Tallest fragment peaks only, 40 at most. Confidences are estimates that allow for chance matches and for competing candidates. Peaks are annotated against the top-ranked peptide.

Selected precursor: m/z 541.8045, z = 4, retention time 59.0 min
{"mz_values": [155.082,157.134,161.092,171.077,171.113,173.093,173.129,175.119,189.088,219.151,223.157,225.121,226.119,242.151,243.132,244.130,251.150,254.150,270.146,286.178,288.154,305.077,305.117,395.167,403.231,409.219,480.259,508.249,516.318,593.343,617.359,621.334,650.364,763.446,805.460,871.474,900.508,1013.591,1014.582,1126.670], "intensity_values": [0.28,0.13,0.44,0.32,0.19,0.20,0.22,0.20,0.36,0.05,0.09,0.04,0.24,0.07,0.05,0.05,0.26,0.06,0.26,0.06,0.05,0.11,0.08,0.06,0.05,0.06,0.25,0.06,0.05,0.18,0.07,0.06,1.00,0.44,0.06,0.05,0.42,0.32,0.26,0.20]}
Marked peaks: 650.364 y6; 161.092 a2; 763.446 y7; 900.508 y8; 189.088 b2; 171.077 b2-H2O; 1013.591 y9; 155.082 internal AT-H2O; 251.150 internal HL; 270.146 b3-H2O; 480.259 y4; 226.119 internal ATA-H2O; 1126.670 y10; 173.093 internal AT; 175.119 y1; 171.113 internal VA; 593.343 y5; 223.157 internal HL-CO; 242.151 internal GLA; 286.178 internal TAL; 409.219 y3; 508.249 internal LEQH; 395.167 internal EQH; 244.130 internal ATA; 288.154 b3; 243.132 internal LE
Best hit: STVATALEQHLLHIGLAAYR (0.99)
Chemical formula: C97H158N28O28; Calculated mass: 2163.1800 Da; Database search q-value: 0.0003; Species: Sordaria macrospora; Measured neutral mass: 2163.189 Da

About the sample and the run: The specimen is from Sordaria macrospora. Sample conditions: genotype: wild type; medium: SWG medium. The protease here was trypsin. The measurements used Q Exactive HF as the mass spectrometer and HCD for fragmentation.